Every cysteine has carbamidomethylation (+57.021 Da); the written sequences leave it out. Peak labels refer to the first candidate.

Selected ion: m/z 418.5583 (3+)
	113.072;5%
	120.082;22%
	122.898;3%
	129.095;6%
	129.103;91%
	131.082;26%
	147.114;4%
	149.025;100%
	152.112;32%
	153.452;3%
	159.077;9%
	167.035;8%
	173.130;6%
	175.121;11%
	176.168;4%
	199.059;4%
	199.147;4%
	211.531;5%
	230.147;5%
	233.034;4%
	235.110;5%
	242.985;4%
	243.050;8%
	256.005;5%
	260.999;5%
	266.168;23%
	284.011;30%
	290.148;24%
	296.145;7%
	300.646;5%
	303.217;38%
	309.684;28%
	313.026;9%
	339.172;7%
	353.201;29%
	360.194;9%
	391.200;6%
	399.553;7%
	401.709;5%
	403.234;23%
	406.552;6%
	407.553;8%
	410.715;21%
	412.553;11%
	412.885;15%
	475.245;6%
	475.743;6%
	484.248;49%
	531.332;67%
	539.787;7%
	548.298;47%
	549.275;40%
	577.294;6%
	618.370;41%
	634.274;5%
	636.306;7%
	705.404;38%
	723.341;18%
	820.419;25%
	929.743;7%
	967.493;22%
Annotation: y1 +K (147.114); y2 +R (303.217); y2^2+ (152.112); y4 +LD (531.332); y4^2+ (266.168); y5^2+ +S (309.684); y6^2+ +S (353.201); y7 +D (820.419); y7^2+ (410.715); y8 +F (967.493); y8^2+ (484.248); y9^2+ +K (548.298); y10^3+ +T (399.553); b2 +GT (159.077); b5 +KFD (549.275); b6 +S (636.306); b7 +S (723.341); y1-H2O (129.103); y7-H2O^2+ (401.709); y8-H2O^2+ (475.245); y9-NH3^2+ (539.787); a2 (131.082); precursor-H2O^3+ (412.553); precursor-NH3^3+ (412.885); internal KFD (391.200); F immonium (120.082); y8-H2O^2+ iso1 (475.743)
Candidate peptides:
1. GTKFDSSLDRK - 99%
Modifications: none
Calculated monoisotopic mass: 1252.6412 Da
Precursor mass error: +9.5 ppm
Bond coverage: 9 of 10
Source protein: Peptidyl-prolyl cis-trans isomerase FKBP4 (FKBP4, Q02790)
Position in protein: 64-74

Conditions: Organism(s): Homo sapiens. Fragmentation type: HCD.